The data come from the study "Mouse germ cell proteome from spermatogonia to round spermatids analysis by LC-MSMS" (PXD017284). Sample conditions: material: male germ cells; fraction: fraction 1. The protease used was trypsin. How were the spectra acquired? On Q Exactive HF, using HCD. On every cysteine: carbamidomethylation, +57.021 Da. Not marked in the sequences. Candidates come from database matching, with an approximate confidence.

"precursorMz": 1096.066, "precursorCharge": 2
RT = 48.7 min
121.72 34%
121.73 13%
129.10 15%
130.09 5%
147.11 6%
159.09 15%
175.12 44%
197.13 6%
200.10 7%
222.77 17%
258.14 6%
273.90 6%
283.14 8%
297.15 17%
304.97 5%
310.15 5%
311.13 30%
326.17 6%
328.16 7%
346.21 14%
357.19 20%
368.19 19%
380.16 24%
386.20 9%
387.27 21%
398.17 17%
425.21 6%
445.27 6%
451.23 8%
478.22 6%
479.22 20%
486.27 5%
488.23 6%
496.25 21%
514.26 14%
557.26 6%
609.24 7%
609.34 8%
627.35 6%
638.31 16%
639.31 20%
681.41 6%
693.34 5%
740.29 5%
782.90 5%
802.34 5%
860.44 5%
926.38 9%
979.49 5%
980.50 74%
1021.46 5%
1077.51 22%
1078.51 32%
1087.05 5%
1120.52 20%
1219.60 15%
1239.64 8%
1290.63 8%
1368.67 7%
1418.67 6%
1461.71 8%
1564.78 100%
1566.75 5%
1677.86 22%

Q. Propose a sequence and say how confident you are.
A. QAGASVLPVETEAQEHVVAQK [very strong]

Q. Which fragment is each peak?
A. y_1-H2O at 129.10 | y_1-NH3 at 130.09 | y_1 at 147.11 | b_2 at 200.10 | y_2-NH3 at 258.14 | b_4-H2O at 310.15 | b_4-NH3 at 311.13 | internal-PVE at 326.17 | b_4 at 328.16 | y_3 at 346.21 | b_5-NH3 at 398.17 | y_4 at 445.27 | a_6 at 486.27 | b_6-H2O at 496.25 | b_6 at 514.26 | b_7-H2O at 609.34 | b_7 at 627.35 | y_6 at 681.41 | y_14++ at 782.90 | precursor-H2O++ at 1087.05 | y_11 at 1239.64 | y_12 at 1368.67 | y_14 at 1564.78 | y_15 at 1677.86

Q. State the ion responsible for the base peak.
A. The peak at m/z 1564.78 is y_14: the last 14 residues (PVETEAQEHVVAQK), charge 1+.